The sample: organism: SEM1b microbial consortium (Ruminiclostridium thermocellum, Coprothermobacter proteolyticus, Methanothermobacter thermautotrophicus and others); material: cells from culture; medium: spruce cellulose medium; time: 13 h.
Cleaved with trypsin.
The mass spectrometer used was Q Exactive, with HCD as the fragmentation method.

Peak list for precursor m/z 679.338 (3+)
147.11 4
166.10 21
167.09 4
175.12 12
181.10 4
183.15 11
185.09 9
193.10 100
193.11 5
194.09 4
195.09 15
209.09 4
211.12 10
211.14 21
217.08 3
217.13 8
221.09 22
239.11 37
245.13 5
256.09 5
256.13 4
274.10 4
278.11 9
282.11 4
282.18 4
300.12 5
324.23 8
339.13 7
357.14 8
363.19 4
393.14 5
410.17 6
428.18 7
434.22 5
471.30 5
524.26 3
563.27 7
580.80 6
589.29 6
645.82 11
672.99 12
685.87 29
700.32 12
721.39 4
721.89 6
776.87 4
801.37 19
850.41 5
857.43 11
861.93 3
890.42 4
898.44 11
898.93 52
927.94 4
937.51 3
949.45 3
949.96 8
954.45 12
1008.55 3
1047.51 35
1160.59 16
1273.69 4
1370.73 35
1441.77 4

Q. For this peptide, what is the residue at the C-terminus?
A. Lysine (K)

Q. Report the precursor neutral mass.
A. 2034.992 Da = 3 × (m/z − 1.00728).

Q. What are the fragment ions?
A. 147.11 y1+ | 363.19 y3+ | 434.22 y4+ | 563.27 y5+ | 700.32 y6+ | 801.37 y7+ | 1047.51 y9+ | 524.26 y9++ | 1160.59 y10+ | 580.80 y10++ | 1273.69 y11+ | 1370.73 y12+ | 685.87 y12++ | 1441.77 y13+ | 721.39 y13++ | 221.09 b2+ | 278.11 b3+ | 393.14 b4+ | 193.10 a2+ | 183.15 int. PL-CO | 211.12 int. TH-CO | 211.14 int. PL | 217.08 int. DT | 239.11 int. TH | 256.09 int. GDT-H2O | 274.10 int. GDT | 282.18 int. APL | 324.23 int. PLI | 471.30 int. PLIF | 721.89 y13++ isotope

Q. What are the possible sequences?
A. {"GYGDTTAPLIFVTHEASEK": "99%"}

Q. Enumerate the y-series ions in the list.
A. y1, y3, y4, y5, y6, y7, y9, y10, y11, y12 and y13.

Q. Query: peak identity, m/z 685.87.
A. The peak at m/z 685.87 comes from y12++, that is, the last 12 residues (PLIFVTHEASEK), charge 2+.

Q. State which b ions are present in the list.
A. b2, b3 and b4.